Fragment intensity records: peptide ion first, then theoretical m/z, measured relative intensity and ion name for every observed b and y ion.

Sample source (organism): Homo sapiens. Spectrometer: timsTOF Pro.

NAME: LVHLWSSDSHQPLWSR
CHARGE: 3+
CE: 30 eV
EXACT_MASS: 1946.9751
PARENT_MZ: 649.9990
350.219   43 b3, 448.230   16 y3, 462.246   22 y7²⁺, 463.303   27 b4, 505.762   25 y8²⁺, 561.314   11 y4,
563.275   24 y9²⁺, 581.786   22 b10²⁺, 606.791   24 y10²⁺, 645.815   45 b11²⁺, 649.382   13 b5, 650.307   29 y11²⁺,
658.367   100 y5, 736.414   21 b6, 743.347   28 y12²⁺, 750.883   23 b13²⁺, 786.426   33 y6, 799.889   55 y13²⁺,
868.419   23 y14²⁺, 923.485   15 y7, 938.473   13 b8, 1010.517   14 y8, 1025.505   10 b9, 1125.544   15 y9,
1162.564   9 b10, 1212.576   15 y10, 1299.608   5 y11

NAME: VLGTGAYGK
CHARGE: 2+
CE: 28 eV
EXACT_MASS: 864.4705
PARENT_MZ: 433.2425
367.198   72 y3, 495.256   36 y5, 596.304   63 y6, 653.325   74 y7, 766.409   100 y8

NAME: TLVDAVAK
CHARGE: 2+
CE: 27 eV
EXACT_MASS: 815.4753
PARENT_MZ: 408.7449
218.150   38 y2, 314.207   61 b3, 317.218   35 y3, 388.255   35 y4, 503.282   45 y5, 602.351   100 y6,
715.435   20 y7

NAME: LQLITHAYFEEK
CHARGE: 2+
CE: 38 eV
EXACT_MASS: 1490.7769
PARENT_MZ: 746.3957
242.150   67 b2, 276.155   62 y2, 355.234   48 b3, 405.198   43 y3, 552.266   65 y4, 569.366   69 b5,
706.425   58 b6, 715.330   53 y5, 777.462   43 b7, 786.367   38 y6, 923.426   42 y7, 1024.473   100 y8,
1216.636   42 b10, 1250.642   31 y10

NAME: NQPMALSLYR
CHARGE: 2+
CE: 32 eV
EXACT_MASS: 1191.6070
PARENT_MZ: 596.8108
243.109   36 b2, 338.182   30 y2, 451.266   11 y3, 538.298   33 y4, 651.382   56 y5, 722.420   36 y6,
853.460   42 y7, 950.513   100 y8